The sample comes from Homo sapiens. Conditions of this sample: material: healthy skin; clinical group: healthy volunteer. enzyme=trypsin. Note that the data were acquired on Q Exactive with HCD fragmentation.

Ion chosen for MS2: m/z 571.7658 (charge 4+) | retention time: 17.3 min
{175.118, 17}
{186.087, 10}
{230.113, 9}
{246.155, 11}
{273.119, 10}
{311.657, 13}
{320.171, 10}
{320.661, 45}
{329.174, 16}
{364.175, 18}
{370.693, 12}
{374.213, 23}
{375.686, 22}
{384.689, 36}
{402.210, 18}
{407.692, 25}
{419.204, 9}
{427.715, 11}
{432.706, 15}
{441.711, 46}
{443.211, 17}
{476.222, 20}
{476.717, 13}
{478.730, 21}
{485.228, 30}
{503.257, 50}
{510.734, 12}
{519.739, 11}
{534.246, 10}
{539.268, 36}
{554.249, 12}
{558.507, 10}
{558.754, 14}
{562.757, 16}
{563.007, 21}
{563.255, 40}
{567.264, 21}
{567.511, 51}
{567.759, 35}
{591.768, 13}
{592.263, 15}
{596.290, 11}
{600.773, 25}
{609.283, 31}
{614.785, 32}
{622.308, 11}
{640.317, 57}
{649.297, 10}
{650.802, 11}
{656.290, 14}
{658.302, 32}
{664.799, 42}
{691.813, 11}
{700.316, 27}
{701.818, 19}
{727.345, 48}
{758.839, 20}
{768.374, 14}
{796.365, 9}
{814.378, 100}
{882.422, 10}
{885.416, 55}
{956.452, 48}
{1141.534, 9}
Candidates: {"SGTRHTQNSSSGQAASSHEQAR": "99%"}
Mods: none
Formula: C87H142N36O37
Monoisotopic mass: 2283.0337 Da
Error: +0.2 ppm
Intensity explained: 86%
Species: Homo sapiens
Order taken from the database: S1-R4, S17-H18
Labelled peaks:
{175.118, 17} [y1]
{186.087, 10} [internal GQ]
{230.113, 9} [internal TQ]
{246.155, 11} [y2]
{273.119, 10} [internal SGQ]
{311.657, 13} [b6-H2O++]
{320.171, 10} [?]
{320.661, 45} [b6++]
{329.174, 16} [?]
{364.175, 18} [y6++]
{370.693, 12} [?]
{374.213, 23} [y3]
{375.686, 22} [b7-H2O++]
{384.689, 36} [b7++]
{402.210, 18} [b4]
{407.692, 25} [y7++]
{419.204, 9} [?]
{427.715, 11} [?]
{432.706, 15} [b8-H2O++]
{441.711, 46} [b8++]
{443.211, 17} [y8++]
{476.222, 20} [b9-H2O++]
{476.717, 13} [b9-NH3++]
{478.730, 21} [y9++]
{485.228, 30} [b9++]
{503.257, 50} [y4]
{510.734, 12} [?]
{519.739, 11} [b10-H2O++]
{534.246, 10} [y10-NH3++]
{539.268, 36} [b5]
{554.249, 12} [?]
{558.507, 10} [?]
{558.754, 14} [?]
{562.757, 16} [y11-NH3++]
{563.007, 21} [?]
{563.255, 40} [b11-H2O++]
{567.264, 21} [parent-H2O++++]
{567.511, 51} [parent-NH3++++]
{567.759, 35} [parent-NH3++++ isotope]
{591.768, 13} [b12-H2O++]
{592.263, 15} [?]
{596.290, 11} [?]
{600.773, 25} [b12++]
{609.283, 31} [?]
{614.785, 32} [y12++]
{622.308, 11} [b6-H2O]
{640.317, 57} [b6]
{649.297, 10} [y13-H2O++]
{650.802, 11} [?]
{656.290, 14} [b13-NH3++]
{658.302, 32} [y13++]
{664.799, 42} [b13++]
{691.813, 11} [?]
{700.316, 27} [b14++]
{701.818, 19} [y14++]
{727.345, 48} [y6]
{758.839, 20} [y15++]
{768.374, 14} [b7]
{796.365, 9} [y7-H2O]
{814.378, 100} [y7]
{882.422, 10} [b8]
{885.416, 55} [y8]
{956.452, 48} [y9]
{1141.534, 9} [y11]